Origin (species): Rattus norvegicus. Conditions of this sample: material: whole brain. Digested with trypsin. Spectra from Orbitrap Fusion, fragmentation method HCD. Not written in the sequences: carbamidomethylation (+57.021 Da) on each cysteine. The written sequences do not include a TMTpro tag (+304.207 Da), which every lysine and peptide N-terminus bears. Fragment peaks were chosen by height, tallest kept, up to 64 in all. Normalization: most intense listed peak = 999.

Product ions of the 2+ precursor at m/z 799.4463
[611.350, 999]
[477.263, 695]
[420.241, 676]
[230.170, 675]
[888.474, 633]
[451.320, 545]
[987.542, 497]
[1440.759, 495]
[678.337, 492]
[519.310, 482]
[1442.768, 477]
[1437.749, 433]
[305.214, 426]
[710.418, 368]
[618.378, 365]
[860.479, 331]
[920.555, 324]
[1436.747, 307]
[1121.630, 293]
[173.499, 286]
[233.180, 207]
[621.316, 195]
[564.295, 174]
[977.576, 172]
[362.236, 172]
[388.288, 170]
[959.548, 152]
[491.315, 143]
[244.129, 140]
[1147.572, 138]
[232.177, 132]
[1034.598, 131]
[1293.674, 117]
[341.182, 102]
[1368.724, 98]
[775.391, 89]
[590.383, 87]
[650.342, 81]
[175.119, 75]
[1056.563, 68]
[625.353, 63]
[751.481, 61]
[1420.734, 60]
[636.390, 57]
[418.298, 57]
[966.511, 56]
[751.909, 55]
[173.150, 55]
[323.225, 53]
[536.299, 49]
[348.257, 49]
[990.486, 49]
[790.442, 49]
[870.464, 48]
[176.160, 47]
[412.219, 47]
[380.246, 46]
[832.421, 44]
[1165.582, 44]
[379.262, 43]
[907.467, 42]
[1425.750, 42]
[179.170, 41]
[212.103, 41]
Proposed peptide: GDSGGPLVCK
Confidence in the match: near certain, 99%
Modified residues: only the fixed ones | Theoretical neutral mass: 1596.8791 Da | Intensity explained: 52% | Bonds covered: 9 of 9 | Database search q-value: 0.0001 | Stretches of unproven order: none
Peak identities: y2 = 611.350; b2 = 477.263; b7 = 888.474; y1 = 451.320; b8 = 987.542; b5 = 678.337; intact tag = 305.214; y3 = 710.418; a7 = 860.479; y5 = 920.555; y8 = 1121.630; b4 = 621.316; b3 = 564.295; y6 = 977.576; b1 = 362.236; a8 = 959.548; b9 = 1147.572; y7 = 1034.598; b6 = 775.391; a5 = 650.342; a3 = 536.299; precursor-H2O++ = 790.442; b7-H2O = 870.464; int GGP = 212.103